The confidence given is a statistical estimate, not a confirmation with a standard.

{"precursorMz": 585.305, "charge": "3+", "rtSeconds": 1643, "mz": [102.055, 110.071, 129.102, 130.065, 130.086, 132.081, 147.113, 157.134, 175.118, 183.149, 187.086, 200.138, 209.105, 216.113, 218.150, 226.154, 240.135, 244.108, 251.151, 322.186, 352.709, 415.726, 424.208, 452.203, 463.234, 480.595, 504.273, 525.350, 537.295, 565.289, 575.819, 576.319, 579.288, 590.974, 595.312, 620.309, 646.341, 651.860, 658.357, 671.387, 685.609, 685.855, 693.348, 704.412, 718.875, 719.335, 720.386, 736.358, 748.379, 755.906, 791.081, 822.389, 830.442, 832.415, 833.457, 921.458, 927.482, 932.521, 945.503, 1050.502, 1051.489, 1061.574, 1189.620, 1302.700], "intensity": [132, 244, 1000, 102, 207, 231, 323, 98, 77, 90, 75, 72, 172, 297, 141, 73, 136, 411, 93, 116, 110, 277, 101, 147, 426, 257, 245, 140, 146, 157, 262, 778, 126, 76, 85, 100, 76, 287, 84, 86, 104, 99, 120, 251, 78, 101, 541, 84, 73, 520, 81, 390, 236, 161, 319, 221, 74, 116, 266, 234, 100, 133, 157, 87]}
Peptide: GWAHLQEVEKLGGMAK (almost certain)
Modifications: none | Chemical formula: C78H124N22O22S | Theoretical neutral mass: 1752.8981 Da | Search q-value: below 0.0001 | Protein: methylmalonyl-CoA mutase (Amuc_1983, B2UNS8) | Residues: 411-426 | Protein's organism: Akkermansia muciniphila | Neutral mass: 1752.893 Da | Residues whose order the peaks leave open: G1-W2, G12-M14
Peak assignments: 147.113 y1, 218.150 y2, 463.234 y5, 576.319 y6, 704.412 y7, 352.709 y7^2+, 833.457 y8, 932.521 y9, 1061.574 y10, 1189.620 y11, 595.312 y11^2+, 1302.700 y12, 651.860 y12^2+, 720.386 y13^2+, 480.595 y13^3+, 755.906 y14^2+, 504.273 y14^3+, 244.108 b2, 452.203 b4, 565.289 b5, 693.348 b6, 822.389 b7, 921.458 b8, 1050.502 b9, 646.341 b11^2+, 129.102 y1-18, 130.086 y1-17, 200.138 y2-18, 216.113 a2, 424.208 a4, 537.295 a5, 209.105 int. AH, 251.151 int. HL, 322.186 int. AHL, 102.055 imm(E), 110.071 imm(H)

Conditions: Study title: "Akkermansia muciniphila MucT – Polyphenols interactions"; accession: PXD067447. This one is from Akkermansia muciniphila ATCC BAA-835. Recorded for this sample: strain: MucT (ATCC BAA-835); material: cells; medium: basal medium; treatment: vehicle control; time: 21 h. Cleaved with trypsin. Mass spectrometer: Orbitrap Exploris 480. Fragmentation method: HCD.